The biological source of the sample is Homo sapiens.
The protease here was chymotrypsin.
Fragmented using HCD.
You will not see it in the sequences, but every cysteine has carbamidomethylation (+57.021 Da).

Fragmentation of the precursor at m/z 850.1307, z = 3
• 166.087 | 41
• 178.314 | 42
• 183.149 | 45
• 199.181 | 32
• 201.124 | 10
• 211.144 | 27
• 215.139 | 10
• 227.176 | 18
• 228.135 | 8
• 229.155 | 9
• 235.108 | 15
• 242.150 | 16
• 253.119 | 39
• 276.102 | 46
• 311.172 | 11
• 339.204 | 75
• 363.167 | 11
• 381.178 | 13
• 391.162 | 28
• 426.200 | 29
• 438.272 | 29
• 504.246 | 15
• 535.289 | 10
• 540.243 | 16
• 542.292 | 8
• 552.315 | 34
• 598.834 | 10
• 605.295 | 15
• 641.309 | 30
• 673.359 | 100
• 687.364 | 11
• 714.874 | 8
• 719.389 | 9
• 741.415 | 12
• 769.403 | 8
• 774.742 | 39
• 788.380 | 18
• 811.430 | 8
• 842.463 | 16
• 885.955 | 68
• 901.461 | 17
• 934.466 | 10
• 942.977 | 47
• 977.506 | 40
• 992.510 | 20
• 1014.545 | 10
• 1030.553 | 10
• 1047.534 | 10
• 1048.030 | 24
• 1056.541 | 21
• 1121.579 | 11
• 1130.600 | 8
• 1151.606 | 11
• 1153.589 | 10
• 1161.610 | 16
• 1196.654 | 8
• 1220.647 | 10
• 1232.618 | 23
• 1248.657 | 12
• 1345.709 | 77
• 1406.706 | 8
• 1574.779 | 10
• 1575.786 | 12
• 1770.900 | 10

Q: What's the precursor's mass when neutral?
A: 2547.370 Da = 3 × (m/z − 1.00728).

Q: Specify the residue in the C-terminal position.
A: Methionine (M)

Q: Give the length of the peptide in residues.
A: 23 residues in total.

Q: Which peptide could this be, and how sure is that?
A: LLPIQVNPVNDPPHIIFPHGSLM (prob. 98%)

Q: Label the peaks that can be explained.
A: 199.18 a2; 227.18 b2; 311.17 int VNP; 339.20 int PIQ; 426.20 int PVND; 438.27 int PIQV; 552.32 int PIQVN; 641.31 y6; 673.36 y12++; 774.74 y21+++; 788.38 y7; 885.96 y16++; 901.46 y8; 934.47 y17-NH3++; 942.98 y17++; 992.51 y18++; 1014.55 y9; 1047.53 y19-H2O++; 1048.03 y19-NH3++; 1056.54 y19++; 1151.61 y10; 1161.61 y21++; 1248.66 y11; 1345.71 y12; 1574.78 y14; 1575.79 y14 isotope; 1770.90 y16